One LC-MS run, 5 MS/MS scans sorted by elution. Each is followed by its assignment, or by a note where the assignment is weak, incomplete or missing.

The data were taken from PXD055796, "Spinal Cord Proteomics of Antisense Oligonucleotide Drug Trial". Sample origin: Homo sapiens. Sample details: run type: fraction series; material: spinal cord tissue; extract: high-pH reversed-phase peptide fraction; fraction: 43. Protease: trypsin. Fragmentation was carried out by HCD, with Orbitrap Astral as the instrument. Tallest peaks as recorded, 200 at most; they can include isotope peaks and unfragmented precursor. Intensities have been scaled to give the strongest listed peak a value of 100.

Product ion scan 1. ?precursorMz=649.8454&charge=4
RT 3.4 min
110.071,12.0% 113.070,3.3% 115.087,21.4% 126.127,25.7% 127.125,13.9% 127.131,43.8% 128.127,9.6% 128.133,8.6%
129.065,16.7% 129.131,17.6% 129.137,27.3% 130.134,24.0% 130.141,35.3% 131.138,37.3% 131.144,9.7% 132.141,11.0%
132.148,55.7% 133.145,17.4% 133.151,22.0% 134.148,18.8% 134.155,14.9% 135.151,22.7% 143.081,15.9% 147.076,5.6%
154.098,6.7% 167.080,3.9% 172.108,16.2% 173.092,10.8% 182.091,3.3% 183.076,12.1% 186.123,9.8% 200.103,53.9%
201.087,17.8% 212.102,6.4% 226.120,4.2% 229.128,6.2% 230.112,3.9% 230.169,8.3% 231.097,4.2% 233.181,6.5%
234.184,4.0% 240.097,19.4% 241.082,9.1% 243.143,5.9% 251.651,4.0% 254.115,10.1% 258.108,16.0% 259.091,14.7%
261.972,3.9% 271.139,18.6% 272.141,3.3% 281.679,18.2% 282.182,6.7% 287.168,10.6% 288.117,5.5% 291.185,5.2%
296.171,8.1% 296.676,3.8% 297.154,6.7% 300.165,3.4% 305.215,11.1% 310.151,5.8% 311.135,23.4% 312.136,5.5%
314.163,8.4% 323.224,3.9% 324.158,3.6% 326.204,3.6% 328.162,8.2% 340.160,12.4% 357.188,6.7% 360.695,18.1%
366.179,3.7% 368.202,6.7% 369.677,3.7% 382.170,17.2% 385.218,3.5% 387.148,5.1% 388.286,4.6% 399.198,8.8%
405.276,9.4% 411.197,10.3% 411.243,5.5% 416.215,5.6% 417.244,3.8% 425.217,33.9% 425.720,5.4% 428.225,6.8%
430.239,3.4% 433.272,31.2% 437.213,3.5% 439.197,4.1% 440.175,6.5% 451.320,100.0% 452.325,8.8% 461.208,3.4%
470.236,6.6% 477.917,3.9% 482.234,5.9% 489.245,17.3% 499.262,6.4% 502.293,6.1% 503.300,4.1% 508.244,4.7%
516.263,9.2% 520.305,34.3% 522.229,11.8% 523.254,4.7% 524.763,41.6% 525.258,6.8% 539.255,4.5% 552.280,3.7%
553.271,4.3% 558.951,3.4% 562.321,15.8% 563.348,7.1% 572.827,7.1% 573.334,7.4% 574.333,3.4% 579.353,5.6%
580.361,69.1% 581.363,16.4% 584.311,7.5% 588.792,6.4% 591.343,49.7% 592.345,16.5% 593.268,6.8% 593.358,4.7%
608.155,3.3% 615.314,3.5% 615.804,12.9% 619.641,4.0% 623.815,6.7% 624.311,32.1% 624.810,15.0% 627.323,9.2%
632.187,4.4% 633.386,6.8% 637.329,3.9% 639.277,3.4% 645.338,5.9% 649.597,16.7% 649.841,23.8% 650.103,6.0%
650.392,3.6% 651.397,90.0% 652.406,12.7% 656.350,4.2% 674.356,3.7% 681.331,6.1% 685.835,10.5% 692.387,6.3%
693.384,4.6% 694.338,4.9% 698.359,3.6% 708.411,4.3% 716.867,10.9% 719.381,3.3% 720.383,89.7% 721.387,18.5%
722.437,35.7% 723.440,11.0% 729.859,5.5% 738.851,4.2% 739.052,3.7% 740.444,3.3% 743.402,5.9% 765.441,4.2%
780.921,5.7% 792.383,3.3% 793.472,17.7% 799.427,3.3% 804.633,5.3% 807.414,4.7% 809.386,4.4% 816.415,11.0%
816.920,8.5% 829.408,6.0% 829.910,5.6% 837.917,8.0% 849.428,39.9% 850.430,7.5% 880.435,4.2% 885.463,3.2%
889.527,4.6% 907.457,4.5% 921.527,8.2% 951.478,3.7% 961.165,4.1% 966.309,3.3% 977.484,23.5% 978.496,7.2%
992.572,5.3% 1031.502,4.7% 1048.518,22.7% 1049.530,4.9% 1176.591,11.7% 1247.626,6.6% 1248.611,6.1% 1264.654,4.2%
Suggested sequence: (tmtpro)-QSAEEQAQARAQ(deam)AQAAAEK(tmtpro) isolated at M+1
Match confidence: 0.85
Other possibilities: none in contention
Formula: C95[13C]14H181N29[15N]4O39; Intensity explained: 61%
Matched peaks: 451.32 -> y1, 580.36 -> y2, 326.20 -> y3++, 722.44 -> y4, 793.47 -> y5, 921.53 -> y6, 992.57 -> y7, 433.27 -> b1, 520.31 -> b2, 591.34 -> b3, 720.38 -> b4, 849.43 -> b5, 977.48 -> b6, 1048.52 -> b7, 1176.59 -> b8, 1247.63 -> b9, 837.92 -> b13++, 281.68 -> y2-H2O++, 633.39 -> y3-H2O, 502.29 -> b2-H2O, 573.33 -> b3-H2O, 1031.50 -> b7-NH3, 829.41 -> b13-NH3++, 405.28 -> a1, 563.35 -> a3, 692.39 -> a4, 645.34 -> parent-NH3++++, 649.60 -> parent++++, 115.09 -> internal AA-CO, 143.08 -> internal AA, 172.11 -> internal QA-CO, 173.09 -> internal AE-CO, 183.08 -> internal AE-H2O, 200.10 -> internal QA, 201.09 -> internal AE, 230.11 -> internal EQ-CO, 231.10 -> internal EE-CO, 240.10 -> internal EQ-H2O, 241.08 -> internal EE-H2O, 258.11 -> internal EQ, 259.09 -> internal EE, 271.14 -> internal AQA, 288.12 -> internal SAE, 328.16 -> internal QAQ, 357.19 -> internal RAQ(deam), 387.15 -> internal EEQ, 399.20 -> internal QAQA, 428.23 -> internal ARAQ(deam), 305.22 -> whole tag, 126.13 -> tag reporter, 127.13 -> tag reporter, 127.13 -> tag reporter, 128.13 -> tag reporter, 128.13 -> tag reporter, 129.13 -> tag reporter, 129.14 -> tag reporter, 130.13 -> tag reporter, 130.14 -> tag reporter, 131.14 -> tag reporter, 131.14 -> tag reporter, 132.14 -> tag reporter, 132.15 -> tag reporter, 133.15 -> tag reporter, 133.15 -> tag reporter, 134.15 -> tag reporter, 134.16 -> tag reporter, 135.15 -> tag reporter, 272.14 -> internal AQA M+1, 282.18 -> y2-H2O++ M+1, 452.33 -> y1 M+1, 503.30 -> b2-H2O M+1, 574.33 -> b3-H2O M+1, 581.36 -> y2 M+1, 592.35 -> b3 M+1, 693.38 -> a4 M+1, 721.39 -> b4 M+1, 723.44 -> y4 M+1, 829.91 -> b13-NH3++ M+1, 850.43 -> b5 M+1, 978.50 -> b6 M+1, 1049.53 -> b7 M+1

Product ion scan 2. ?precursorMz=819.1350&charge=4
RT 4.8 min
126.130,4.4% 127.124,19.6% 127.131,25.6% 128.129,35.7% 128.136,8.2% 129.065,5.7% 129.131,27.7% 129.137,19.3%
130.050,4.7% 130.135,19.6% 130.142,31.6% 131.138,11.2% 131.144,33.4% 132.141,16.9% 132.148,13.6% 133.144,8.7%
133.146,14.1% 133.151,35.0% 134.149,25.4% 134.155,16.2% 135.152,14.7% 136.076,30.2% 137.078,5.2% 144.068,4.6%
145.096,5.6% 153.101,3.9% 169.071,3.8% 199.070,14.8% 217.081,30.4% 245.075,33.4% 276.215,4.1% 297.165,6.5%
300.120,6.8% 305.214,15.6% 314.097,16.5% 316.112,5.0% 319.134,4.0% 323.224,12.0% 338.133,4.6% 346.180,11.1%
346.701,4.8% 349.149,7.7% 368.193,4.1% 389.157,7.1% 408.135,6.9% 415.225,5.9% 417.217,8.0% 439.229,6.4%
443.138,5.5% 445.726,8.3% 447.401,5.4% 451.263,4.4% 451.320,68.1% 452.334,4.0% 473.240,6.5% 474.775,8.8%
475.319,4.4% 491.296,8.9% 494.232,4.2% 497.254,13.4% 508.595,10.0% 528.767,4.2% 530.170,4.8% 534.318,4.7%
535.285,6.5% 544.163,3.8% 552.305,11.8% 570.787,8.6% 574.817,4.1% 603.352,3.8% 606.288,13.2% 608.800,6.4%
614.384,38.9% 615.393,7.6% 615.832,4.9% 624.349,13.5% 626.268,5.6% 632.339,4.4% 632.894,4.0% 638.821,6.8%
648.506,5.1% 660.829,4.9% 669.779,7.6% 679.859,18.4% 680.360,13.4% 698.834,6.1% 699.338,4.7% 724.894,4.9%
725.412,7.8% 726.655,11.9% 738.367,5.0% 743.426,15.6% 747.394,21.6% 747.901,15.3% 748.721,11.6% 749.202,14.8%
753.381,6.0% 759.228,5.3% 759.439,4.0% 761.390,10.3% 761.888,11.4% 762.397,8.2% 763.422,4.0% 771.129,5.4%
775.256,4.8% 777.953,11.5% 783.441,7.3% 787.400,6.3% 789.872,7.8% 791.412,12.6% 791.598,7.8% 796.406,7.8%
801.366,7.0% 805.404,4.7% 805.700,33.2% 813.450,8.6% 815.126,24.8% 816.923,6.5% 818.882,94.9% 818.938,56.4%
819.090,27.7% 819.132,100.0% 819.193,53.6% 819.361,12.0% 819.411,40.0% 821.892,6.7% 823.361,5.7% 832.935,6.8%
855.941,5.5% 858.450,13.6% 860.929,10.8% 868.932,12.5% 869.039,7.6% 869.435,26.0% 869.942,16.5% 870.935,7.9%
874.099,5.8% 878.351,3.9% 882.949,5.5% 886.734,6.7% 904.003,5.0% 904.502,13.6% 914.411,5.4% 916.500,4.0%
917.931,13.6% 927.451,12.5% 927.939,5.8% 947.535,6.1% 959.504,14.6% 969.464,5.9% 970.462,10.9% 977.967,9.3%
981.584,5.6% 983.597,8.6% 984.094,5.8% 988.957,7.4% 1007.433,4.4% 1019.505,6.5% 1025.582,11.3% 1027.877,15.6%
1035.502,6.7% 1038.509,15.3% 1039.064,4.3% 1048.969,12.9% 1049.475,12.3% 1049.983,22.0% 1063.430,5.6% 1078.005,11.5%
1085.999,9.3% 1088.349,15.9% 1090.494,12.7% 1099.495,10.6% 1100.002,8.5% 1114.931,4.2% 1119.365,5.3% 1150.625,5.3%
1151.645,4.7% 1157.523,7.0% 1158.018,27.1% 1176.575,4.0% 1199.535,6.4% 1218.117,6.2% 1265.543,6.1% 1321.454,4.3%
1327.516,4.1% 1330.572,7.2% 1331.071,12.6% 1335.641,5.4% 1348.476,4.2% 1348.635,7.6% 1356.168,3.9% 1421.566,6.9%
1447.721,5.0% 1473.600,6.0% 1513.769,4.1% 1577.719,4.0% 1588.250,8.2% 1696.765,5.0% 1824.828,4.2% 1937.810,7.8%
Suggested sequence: (tmtpro)-GLMAGGRPEGQYSEDEDTDTDEYK(tmtpro) isolated at M+2
Match confidence: 0.90
Other possibilities: none in contention
Formula: C125[13C]14H213N31[15N]4O53S; Intensity explained: 35%
Matched peaks: 451.32 -> y1, 614.38 -> y2, 743.43 -> y3, 858.45 -> y4, 959.50 -> y5, 475.32 -> b2, 947.54 -> b7, 615.83 -> b10++, 679.86 -> b11++, 761.39 -> b12++, 869.44 -> b14++, 1048.97 -> b17++, 1099.50 -> b18++, 725.41 -> y3-H2O, 528.77 -> y6-H2O++, 823.36 -> y11-H2O++, 796.41 -> b13-NH3++, 860.93 -> b14-NH3++, 917.93 -> b15-H2O++, 1090.49 -> b18-H2O++, 349.15 -> internal GQY, 136.08 -> immonium Y, 305.21 -> whole tag, 126.13 -> tag reporter, 127.12 -> tag reporter, 127.13 -> tag reporter, 128.13 -> tag reporter, 128.14 -> tag reporter, 129.13 -> tag reporter, 129.14 -> tag reporter, 130.14 -> tag reporter, 130.14 -> tag reporter, 131.14 -> tag reporter, 131.14 -> tag reporter, 132.14 -> tag reporter, 132.15 -> tag reporter, 133.14 -> tag reporter, 133.15 -> tag reporter, 133.15 -> tag reporter, 134.15 -> tag reporter, 134.16 -> tag reporter, 135.15 -> tag reporter, 137.08 -> immonium Y M+1, 615.39 -> y2 M+1, 680.36 -> b11++ M+1, 761.89 -> b12++ M+1, 869.94 -> b14++ M+1, 1049.48 -> b17++ M+1, 1049.98 -> b17++ M+2, 1100.00 -> b18++ M+1

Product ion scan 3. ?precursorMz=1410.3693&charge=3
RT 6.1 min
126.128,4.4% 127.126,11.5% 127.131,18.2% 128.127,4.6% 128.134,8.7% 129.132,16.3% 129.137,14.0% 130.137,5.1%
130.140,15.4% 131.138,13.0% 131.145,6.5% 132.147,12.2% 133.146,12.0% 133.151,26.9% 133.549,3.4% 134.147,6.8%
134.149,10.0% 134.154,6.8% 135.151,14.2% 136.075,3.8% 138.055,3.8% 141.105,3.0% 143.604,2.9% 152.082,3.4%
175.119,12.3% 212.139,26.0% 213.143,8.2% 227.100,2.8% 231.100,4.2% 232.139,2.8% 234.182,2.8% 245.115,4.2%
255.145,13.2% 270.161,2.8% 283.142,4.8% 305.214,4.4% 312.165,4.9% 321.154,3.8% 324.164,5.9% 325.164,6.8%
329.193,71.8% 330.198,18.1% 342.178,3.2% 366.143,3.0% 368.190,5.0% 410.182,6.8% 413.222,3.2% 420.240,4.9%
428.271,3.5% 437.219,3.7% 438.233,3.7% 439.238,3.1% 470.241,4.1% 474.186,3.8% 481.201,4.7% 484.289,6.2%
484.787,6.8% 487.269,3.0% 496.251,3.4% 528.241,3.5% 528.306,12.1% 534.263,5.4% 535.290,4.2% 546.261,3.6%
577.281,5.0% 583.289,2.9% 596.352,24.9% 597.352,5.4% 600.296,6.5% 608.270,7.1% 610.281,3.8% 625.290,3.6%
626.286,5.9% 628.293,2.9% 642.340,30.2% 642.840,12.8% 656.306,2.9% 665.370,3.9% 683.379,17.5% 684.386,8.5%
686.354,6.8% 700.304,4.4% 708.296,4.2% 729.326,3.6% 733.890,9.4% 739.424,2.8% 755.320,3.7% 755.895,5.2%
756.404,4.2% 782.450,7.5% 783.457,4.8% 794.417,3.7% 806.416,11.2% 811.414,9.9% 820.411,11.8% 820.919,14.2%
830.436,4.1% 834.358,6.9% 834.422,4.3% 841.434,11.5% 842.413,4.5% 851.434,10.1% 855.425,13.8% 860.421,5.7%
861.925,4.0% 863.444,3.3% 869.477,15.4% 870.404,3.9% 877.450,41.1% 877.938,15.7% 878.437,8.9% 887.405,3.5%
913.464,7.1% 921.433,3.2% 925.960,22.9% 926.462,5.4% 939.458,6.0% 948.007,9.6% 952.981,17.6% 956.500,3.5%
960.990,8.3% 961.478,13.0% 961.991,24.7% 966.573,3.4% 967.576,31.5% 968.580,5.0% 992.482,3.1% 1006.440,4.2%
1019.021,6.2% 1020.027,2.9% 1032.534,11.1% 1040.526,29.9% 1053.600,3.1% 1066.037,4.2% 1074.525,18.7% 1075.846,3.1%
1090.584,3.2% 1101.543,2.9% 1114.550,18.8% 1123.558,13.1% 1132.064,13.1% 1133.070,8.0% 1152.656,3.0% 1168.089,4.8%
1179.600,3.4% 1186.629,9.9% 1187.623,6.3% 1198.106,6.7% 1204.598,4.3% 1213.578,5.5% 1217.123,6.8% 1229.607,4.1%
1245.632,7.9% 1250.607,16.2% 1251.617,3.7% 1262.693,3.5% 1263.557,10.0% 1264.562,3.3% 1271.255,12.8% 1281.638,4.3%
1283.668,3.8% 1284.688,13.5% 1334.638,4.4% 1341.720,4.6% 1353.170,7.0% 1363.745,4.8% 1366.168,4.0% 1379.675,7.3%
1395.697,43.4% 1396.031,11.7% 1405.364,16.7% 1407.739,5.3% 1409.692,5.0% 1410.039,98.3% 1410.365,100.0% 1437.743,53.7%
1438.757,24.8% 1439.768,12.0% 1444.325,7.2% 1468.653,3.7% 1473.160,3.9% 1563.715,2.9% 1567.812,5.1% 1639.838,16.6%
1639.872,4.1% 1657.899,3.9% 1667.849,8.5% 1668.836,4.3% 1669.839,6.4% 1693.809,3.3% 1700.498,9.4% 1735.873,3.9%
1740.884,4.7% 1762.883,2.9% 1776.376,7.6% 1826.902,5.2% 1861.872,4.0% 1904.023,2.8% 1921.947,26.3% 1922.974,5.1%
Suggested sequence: (tmtpro)-DK(tmtpro)DSPETEEN(deam)PAPEPRSATEPGPPGYSVSPAVPGR isolated at M+2
Match confidence: 0.80
Other possibilities: (tmtpro)-DK(tmtpro)DSPETEENPAPEPRSATEPGPPGYSVSPAVPGR isolated at M+3 (0.05)
Deamidation and a 13C precursor both add about 1 Da.
Matched peaks, taking the likeliest candidate: 175.12 -> y1, 232.14 -> y2, 329.19 -> y3, 596.35 -> y6, 683.38 -> y7, 782.45 -> y8, 869.48 -> y9, 1032.53 -> y10, 1186.63 -> y12, 1283.67 -> y13, 642.34 -> y13++, 1437.74 -> y15, 1667.85 -> y17, 834.42 -> y17++, 913.46 -> y19++, 420.24 -> b1, 967.58 -> b3, 484.29 -> b3++, 755.90 -> b8++, 1639.84 -> b9, 820.41 -> b9++, 877.94 -> b10++, 1922.97 -> b12, 961.99 -> b12++, 1123.56 -> b15++, 1395.70 -> b20++, 312.17 -> y3-NH3, 665.37 -> y7-H2O, 1179.60 -> y24-H2O++, 1262.69 -> b6-H2O, 1363.75 -> b7-H2O, 811.41 -> b9-H2O++, 952.98 -> b12-H2O++, 1066.04 -> b14-H2O++, 1114.55 -> b15-H2O++, 231.10 -> internal ET, 136.08 -> immonium Y, 305.21 -> whole tag, 126.13 -> tag reporter, 127.13 -> tag reporter, 127.13 -> tag reporter, 128.13 -> tag reporter, 128.13 -> tag reporter, 129.13 -> tag reporter, 129.14 -> tag reporter, 130.14 -> tag reporter, 130.14 -> tag reporter, 131.14 -> tag reporter, 131.15 -> tag reporter, 132.15 -> tag reporter, 133.15 -> tag reporter, 133.15 -> tag reporter, 134.15 -> tag reporter, 134.15 -> tag reporter, 134.15 -> tag reporter, 135.15 -> tag reporter, 330.20 -> y3 M+1, 484.79 -> b3++ M+1, 597.35 -> y6 M+1, 642.84 -> y13++ M+1, 684.39 -> y7 M+1, 783.46 -> y8 M+1, 820.92 -> b9++ M+1, 878.44 -> b10++ M+1, 968.58 -> b3 M+1, 1187.62 -> y12 M+1, 1438.76 -> y15 M+1, 1439.77 -> y15 M+2

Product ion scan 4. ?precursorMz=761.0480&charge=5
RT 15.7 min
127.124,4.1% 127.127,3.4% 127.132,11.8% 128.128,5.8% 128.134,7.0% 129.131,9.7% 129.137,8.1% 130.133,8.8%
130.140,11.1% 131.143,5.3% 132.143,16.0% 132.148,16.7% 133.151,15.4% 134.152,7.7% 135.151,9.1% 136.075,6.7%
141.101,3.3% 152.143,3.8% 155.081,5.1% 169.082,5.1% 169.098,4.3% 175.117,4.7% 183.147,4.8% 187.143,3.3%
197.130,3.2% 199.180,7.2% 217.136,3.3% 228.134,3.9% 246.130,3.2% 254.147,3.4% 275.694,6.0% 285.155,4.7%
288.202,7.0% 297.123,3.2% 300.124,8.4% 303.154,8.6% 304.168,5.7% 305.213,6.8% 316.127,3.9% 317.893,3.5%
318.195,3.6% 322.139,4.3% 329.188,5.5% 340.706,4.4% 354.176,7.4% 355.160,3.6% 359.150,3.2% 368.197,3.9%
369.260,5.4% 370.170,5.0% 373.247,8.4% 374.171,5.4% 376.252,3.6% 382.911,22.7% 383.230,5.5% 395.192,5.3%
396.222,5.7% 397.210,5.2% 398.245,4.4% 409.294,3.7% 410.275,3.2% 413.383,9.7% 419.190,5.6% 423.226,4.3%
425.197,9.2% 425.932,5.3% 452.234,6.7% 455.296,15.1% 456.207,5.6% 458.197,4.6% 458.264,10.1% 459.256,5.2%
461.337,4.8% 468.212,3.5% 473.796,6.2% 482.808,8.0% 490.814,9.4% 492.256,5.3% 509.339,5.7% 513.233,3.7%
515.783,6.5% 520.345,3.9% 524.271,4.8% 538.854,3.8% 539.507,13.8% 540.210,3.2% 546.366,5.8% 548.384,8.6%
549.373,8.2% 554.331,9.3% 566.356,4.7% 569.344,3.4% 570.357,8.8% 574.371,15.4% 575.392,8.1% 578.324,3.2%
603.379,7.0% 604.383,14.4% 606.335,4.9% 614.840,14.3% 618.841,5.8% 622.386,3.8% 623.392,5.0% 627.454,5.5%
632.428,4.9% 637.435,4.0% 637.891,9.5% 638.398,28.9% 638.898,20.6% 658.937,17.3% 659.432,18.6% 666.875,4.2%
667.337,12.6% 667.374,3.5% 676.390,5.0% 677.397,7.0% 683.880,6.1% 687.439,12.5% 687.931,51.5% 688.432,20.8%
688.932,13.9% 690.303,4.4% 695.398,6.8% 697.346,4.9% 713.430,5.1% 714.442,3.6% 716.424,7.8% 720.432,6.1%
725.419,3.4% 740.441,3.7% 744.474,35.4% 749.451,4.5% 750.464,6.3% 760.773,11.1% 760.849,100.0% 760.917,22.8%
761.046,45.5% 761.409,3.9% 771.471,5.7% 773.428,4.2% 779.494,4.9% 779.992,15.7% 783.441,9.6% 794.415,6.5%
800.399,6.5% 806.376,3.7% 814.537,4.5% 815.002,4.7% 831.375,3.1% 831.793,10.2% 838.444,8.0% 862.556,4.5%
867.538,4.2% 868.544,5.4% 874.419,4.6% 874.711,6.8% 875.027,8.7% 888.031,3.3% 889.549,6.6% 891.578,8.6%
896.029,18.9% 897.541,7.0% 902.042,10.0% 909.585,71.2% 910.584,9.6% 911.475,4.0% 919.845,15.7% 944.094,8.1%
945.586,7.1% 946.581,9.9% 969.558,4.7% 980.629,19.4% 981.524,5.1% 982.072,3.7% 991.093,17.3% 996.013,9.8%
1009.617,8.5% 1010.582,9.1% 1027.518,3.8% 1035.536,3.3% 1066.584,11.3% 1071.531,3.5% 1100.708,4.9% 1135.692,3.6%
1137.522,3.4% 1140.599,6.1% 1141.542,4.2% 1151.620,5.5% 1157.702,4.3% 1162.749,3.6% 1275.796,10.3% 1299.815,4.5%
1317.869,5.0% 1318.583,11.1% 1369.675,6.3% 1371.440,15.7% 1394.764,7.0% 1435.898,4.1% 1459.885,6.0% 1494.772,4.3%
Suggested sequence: (tmtpro)-K(tmtpro)PEIAQVIASYTATGPEQLTLAPGQLILIR isolated at M+1
Match confidence: 0.90
Other possibilities: none in contention
Formula: C161[13C]14H293N39[15N]4O49; Intensity explained: 43%
Matched peaks: 175.12 -> y1, 288.20 -> y2, 627.45 -> y5, 909.59 -> y8, 455.30 -> y8++, 980.63 -> y9, 490.81 -> y9++, 1435.90 -> y13, 369.26 -> b1++, 538.85 -> b4++, 574.37 -> b5++, 1275.80 -> b6, 638.40 -> b6++, 687.93 -> b7++, 744.47 -> b8++, 779.99 -> b9++, 946.58 -> b3-NH3, 473.80 -> b3-NH3++, 815.00 -> b10-NH3++, 896.03 -> b11-H2O++, 982.07 -> b13-H2O++, 760.85 -> parent^5, 322.14 -> internal ASY, 354.18 -> internal APGQ, 355.16 -> internal PEQ, 383.23 -> internal TLAP, 396.22 -> internal PGQL, 136.08 -> immonium Y, 305.21 -> whole tag, 127.12 -> tag reporter, 127.13 -> tag reporter, 127.13 -> tag reporter, 128.13 -> tag reporter, 128.13 -> tag reporter, 129.13 -> tag reporter, 129.14 -> tag reporter, 130.13 -> tag reporter, 130.14 -> tag reporter, 131.14 -> tag reporter, 132.14 -> tag reporter, 132.15 -> tag reporter, 133.15 -> tag reporter, 134.15 -> tag reporter, 135.15 -> tag reporter, 638.90 -> b6++ M+1, 688.43 -> b7++ M+1, 688.93 -> b7++ M+2, 761.05 -> parent^5 M+1, 910.58 -> y8 M+1

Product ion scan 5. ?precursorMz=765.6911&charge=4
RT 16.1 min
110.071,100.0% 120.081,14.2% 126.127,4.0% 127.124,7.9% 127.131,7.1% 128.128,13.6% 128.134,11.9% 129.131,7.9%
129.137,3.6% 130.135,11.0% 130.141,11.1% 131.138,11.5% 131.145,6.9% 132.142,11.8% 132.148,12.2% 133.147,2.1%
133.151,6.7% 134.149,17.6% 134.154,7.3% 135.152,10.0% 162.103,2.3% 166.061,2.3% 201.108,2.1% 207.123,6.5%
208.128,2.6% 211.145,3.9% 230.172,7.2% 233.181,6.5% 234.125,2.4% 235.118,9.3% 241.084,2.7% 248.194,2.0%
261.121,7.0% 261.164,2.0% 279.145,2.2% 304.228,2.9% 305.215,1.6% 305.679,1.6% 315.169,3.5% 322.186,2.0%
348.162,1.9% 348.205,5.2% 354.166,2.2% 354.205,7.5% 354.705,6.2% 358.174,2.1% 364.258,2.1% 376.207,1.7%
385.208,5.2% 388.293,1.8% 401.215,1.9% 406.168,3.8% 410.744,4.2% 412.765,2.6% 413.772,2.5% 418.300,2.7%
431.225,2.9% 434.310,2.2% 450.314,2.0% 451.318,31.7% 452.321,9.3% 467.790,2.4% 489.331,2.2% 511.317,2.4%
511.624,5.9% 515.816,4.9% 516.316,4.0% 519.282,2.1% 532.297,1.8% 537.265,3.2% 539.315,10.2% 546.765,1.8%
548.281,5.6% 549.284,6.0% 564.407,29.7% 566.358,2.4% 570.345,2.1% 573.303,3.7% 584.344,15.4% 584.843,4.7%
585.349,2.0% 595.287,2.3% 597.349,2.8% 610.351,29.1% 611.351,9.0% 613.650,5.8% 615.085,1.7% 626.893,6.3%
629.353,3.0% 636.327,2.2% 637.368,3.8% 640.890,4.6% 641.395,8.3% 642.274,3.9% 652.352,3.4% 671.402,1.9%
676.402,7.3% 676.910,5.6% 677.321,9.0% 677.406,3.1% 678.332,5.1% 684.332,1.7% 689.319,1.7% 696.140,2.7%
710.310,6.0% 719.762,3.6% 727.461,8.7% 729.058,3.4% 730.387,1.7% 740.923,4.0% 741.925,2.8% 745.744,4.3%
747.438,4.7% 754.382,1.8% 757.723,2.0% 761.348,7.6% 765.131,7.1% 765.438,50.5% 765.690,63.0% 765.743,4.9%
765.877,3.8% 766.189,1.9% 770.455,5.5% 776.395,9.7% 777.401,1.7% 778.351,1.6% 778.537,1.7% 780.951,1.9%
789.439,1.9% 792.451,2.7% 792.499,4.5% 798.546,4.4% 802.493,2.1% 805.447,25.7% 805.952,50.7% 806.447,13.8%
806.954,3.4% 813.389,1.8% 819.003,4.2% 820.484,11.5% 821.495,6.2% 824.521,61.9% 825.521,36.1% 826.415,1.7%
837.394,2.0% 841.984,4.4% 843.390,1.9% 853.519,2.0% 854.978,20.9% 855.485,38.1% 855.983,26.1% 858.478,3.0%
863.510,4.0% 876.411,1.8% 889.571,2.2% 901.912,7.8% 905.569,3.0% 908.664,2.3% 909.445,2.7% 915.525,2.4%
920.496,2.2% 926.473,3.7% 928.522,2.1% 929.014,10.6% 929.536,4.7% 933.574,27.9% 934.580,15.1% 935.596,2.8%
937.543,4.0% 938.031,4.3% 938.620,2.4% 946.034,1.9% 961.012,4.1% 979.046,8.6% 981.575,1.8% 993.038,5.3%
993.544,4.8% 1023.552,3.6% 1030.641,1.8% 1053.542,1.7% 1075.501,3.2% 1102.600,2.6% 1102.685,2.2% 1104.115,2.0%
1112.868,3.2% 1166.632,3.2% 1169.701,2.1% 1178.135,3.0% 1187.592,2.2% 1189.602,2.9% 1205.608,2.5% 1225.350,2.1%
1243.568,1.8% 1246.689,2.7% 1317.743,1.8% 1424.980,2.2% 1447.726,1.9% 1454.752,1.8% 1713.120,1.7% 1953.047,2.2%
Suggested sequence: (tmtpro)-SFAPILPHLAEEVFQHIPYIK(tmtpro) isolated at M+2
Match confidence: 0.99
Other possibilities: none in contention
Formula: C135[13C]14H227N29[15N]4O35; Intensity explained: 61%
Matched peaks: 451.32 -> y1, 564.41 -> y2, 727.46 -> y3, 824.52 -> y4, 412.77 -> y4++, 789.44 -> y10++, 946.03 -> y13++, 539.32 -> b2, 610.35 -> b3, 820.48 -> b5, 933.57 -> b6, 1030.64 -> b7, 584.34 -> b8++, 640.89 -> b9++, 676.40 -> b10++, 740.92 -> b11++, 805.45 -> b12++, 854.98 -> b13++, 928.52 -> b14++, 780.95 -> y10-NH3++, 511.32 -> a2, 207.12 -> internal PH-CO, 211.15 -> internal PI, 235.12 -> internal PH, 261.12 -> internal PY, 322.19 -> internal HLA, 348.21 -> internal LPH, 548.28 -> internal PHLAE, 677.32 -> internal PHLAEE, 110.07 -> immonium H, 120.08 -> immonium F, 305.22 -> whole tag, 126.13 -> tag reporter, 127.12 -> tag reporter, 127.13 -> tag reporter, 128.13 -> tag reporter, 128.13 -> tag reporter, 129.13 -> tag reporter, 129.14 -> tag reporter, 130.14 -> tag reporter, 130.14 -> tag reporter, 131.14 -> tag reporter, 131.15 -> tag reporter, 132.14 -> tag reporter, 132.15 -> tag reporter, 133.15 -> tag reporter, 133.15 -> tag reporter, 134.15 -> tag reporter, 134.15 -> tag reporter, 135.15 -> tag reporter, 452.32 -> y1 M+1, 549.28 -> internal PHLAE M+1, 584.84 -> b8++ M+1, 585.35 -> b8++ M+2, 611.35 -> b3 M+1, 641.40 -> b9++ M+1, 805.95 -> b12++ M+1, 806.45 -> b12++ M+2, 806.95 -> b12++ M+3, 821.50 -> b5 M+1, 825.52 -> y4 M+1, 855.49 -> b13++ M+1, 855.98 -> b13++ M+2, 934.58 -> b6 M+1